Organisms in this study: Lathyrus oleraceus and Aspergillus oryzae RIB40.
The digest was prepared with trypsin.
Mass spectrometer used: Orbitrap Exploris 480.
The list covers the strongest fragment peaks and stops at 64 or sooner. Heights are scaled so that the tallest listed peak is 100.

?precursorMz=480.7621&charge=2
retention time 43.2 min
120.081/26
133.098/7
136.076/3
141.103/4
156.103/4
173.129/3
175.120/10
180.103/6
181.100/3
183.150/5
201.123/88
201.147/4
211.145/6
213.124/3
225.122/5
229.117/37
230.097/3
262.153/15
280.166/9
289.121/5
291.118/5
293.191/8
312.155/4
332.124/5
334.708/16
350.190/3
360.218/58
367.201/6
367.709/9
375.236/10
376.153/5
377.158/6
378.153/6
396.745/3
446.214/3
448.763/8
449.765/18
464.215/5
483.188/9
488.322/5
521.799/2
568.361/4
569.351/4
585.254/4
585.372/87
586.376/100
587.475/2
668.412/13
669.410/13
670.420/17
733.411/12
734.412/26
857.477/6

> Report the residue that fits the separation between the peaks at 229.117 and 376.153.
The two peaks differ by 147.036; this matches methionine (M) with oxidation, residue mass 147.035.

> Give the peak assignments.
175.120 y1, 201.123 a2, 229.117 b2, 262.153 y2, 293.191 y5^2, 312.155 b3-64, 375.236 y3, 376.153 b3, 448.763 parent-64^2, 488.322 y4, 585.372 y5, 668.412 y6-64

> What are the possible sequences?
DIM[+15.9949]PLISR (99%)

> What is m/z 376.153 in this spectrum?
Assignment for m/z 376.153: b3, i.e. the first 3 residues (DIM), charge 1+.

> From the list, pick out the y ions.
y1, y2, y3, y4 and y5.

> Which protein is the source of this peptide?
DNA, SC102 (AO090102000079, Q2UB76, Aspergillus oryzae), residues 413 to 420.

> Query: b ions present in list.
b2 and b3.